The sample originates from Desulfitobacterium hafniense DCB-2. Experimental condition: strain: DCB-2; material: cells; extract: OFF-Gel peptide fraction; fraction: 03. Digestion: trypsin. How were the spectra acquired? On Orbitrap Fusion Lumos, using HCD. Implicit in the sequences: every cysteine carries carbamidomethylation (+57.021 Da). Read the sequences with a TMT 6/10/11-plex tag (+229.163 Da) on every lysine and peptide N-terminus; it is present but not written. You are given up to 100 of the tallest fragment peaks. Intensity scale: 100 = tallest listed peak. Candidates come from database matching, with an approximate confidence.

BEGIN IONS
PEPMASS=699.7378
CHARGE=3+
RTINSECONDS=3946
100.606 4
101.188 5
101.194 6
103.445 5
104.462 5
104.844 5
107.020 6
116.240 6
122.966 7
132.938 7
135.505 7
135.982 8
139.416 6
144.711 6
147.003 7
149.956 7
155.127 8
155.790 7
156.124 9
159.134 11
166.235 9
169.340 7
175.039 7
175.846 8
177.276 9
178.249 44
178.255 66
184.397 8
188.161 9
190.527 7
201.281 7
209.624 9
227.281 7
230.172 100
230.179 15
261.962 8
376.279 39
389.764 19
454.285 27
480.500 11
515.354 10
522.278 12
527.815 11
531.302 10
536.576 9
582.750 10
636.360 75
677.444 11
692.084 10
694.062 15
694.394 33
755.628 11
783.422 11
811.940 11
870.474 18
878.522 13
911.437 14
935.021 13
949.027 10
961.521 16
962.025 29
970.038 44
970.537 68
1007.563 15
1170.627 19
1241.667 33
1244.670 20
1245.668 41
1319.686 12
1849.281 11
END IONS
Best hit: SKEEEEEFVRK (strong)
Calculated mass: 2096.1722 Da
Explained intensity: 24%
Bond coverage: 5 of 10
Source protein: 4Fe-4S ferredoxin (Dhaf_0249, B8G0P8)
Stretches of unproven order: S1-E5, F8-V9
Annotation: 230.172 tag ion, 376.279 y(1), 694.394 precursor-NH3^3+ iso1, 454.285 y(5)^2+, 389.764 y(4)^2+, 694.062 precursor-NH3^3+, 1319.686 b(7), 783.422 b(9)^2+, 531.302 b(5)^2+, 515.354 y(2)-NH3